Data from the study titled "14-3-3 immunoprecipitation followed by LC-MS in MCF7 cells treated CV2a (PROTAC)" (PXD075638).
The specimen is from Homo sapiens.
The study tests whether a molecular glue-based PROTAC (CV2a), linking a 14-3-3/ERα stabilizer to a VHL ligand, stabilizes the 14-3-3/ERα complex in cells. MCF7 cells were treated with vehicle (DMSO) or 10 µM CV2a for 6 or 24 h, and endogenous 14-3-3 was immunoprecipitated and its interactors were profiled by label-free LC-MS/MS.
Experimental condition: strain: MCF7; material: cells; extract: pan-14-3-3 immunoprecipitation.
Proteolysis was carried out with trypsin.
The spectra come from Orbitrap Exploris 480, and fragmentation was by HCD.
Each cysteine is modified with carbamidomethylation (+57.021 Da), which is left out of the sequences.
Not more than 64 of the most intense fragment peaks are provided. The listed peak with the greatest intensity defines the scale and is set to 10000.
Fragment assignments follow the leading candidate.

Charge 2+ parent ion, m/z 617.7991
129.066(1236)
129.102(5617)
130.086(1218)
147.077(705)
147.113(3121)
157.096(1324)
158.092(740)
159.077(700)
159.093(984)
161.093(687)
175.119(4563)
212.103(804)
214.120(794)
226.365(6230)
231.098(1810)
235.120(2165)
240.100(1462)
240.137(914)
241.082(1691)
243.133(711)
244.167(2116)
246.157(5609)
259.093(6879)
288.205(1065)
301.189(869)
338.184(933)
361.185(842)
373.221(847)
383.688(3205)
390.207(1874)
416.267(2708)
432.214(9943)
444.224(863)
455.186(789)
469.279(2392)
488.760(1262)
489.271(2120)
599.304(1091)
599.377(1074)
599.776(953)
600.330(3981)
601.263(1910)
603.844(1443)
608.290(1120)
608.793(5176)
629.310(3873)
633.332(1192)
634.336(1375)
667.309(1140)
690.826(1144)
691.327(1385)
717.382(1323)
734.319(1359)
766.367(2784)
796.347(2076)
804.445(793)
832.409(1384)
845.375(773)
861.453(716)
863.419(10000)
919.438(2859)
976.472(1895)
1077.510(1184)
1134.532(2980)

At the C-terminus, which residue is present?
K, that is, lysine.

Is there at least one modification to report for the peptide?
No, nothing to report.

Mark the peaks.
int AG at 129.066, y1-H2O at 129.102, y1-NH3 at 130.086, y1 at 147.113, a2 at 231.098, int PH at 235.120, b2-H2O at 241.082, int EL at 243.133, y2 at 244.167, b2 at 259.093, y3 at 301.189, y7(2+) at 383.688, y8(2+) at 432.214, y5 at 469.279, y9(2+) at 488.760, precursor-H2O(2+) at 608.793, y6 at 629.310, y7 at 766.367, y8 at 863.419

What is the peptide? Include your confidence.
EELPHCPAGPK (confidence 0.99)
Apparently also in the isolation window: VGGTSDVEVNEK [z=2] - b2 at 157.096, b3 at 214.120, y4 at 489.271, y6 at 717.382, y7 at 832.409, y8 at 919.438, y10 at 1077.510, y11 at 1134.532